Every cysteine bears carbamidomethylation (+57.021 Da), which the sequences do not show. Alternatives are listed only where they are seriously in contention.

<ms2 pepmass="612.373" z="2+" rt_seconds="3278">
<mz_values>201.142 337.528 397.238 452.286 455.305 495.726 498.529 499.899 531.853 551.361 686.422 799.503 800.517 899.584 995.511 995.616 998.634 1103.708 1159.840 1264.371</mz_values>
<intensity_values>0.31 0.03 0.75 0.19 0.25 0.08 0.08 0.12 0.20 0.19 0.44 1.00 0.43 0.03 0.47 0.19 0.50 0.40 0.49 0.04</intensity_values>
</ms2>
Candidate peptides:
1. DLPVIGAIIGAGK, good, 90%
Chemical formula: C56H98N14O16
Monoisotopic mass: 1222.7285 Da
Protein match: DUF4393 domain-containing protein (Fjoh_3573, A5FDZ0)
Position in protein: 44-56
Measured neutral mass: 1222.731 Da
Stretches of unproven order: D1-L2, P3-V4, G6-K13
Interpreted peaks:
m/z 686.422: y8+
m/z 799.503: y9+
m/z 995.616: y11+

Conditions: The origin of the sample is Flavobacterium johnsoniae. The digesting enzyme was trypsin. Instrument used: timsTOF Pro.